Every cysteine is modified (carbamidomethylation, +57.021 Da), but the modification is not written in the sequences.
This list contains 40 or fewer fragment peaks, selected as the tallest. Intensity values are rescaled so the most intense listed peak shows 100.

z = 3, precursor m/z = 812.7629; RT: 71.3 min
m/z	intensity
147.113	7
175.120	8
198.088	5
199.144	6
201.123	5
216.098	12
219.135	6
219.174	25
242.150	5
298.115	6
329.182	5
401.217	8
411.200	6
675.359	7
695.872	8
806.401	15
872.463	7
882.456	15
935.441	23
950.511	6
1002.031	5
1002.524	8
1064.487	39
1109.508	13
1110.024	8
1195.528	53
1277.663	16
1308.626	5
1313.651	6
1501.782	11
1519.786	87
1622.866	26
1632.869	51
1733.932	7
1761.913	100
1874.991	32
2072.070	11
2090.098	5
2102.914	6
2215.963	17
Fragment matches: 198.088 QS-H2O internal, 201.123 a2, 216.098 QS internal, 219.135 y2, 242.150 QL internal, 329.182 y3-H2O, 675.359 y6, 695.872 b12^2, 872.463 b15-H2O^2, 1002.031 b17^2, 1277.663 b11, 1501.782 b13-H2O, 1519.786 b13, 1632.869 b14, 1761.913 b15, 1874.991 b16, 2072.070 b18-H2O, 2090.098 b18
Candidates, best first: {"EVTQLRHGVQELEIELQSQLS": "good, 90%"}
Elemental formula: C104H174N30O37
Intensity explained: 55%
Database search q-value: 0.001
Protein match: Keratin, type I cytoskeletal 9 (KRT9, P35527)
Location: 369-389
Peptide ends: one end was not made by the enzyme
Residues whose order the peaks leave open: E1-E11, L20-S21

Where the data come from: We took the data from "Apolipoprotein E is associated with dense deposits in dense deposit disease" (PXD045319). Sampled organism(s): Homo sapiens. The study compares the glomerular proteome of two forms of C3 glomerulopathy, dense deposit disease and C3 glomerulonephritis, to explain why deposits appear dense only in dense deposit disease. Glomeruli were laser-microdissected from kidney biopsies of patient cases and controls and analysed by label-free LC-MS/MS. The sample: material: laser-microdissected glomeruli (FFPE kidney biopsy); clinical group: C3 glomerulonephritis. Enzymatic digestion was performed using trypsin.